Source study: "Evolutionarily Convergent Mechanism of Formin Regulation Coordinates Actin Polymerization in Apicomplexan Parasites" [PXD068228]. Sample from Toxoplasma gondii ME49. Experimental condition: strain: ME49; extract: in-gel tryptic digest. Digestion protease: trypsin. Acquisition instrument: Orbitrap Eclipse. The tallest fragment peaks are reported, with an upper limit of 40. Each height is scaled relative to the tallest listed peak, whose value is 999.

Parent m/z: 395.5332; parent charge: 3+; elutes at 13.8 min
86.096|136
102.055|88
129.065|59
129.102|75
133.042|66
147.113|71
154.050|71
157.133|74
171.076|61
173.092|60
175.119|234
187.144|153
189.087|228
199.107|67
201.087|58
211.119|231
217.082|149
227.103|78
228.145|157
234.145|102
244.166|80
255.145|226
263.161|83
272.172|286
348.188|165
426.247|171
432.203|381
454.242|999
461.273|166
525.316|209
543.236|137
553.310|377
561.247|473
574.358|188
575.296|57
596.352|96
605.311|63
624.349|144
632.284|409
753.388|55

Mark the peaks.
175.119 (y1); 272.172 (y2); 432.203 (y3); 561.247 (y4); 632.284 (y5); 228.145 (b2); 454.242 (b4); 553.310 (b5); 624.349 (b6); 753.388 (b7); 255.145 (y2-NH3); 543.236 (y4-H2O); 211.119 (b2-NH3); 426.247 (a4); 525.316 (a5); 596.352 (a6); 173.092 (internal AE-CO); 199.107 (internal PE-CO); 201.087 (internal AE); 227.103 (internal PE); 102.055 (imm E); 133.042 (imm C(cam))

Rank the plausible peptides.
1) ARPEVAEC(+57.02)PR (0.99)

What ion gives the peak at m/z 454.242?
m/z: 454.242 | Ion: b4 | Description: the first 4 residues (ARPE), charge 1+

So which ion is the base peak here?
The signal at m/z 454.242 is annotated b4: the first 4 residues (ARPE), charge 1+.

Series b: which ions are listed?
b2, b4, b5, b6 and b7.

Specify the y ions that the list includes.
y1, y2, y3, y4 and y5.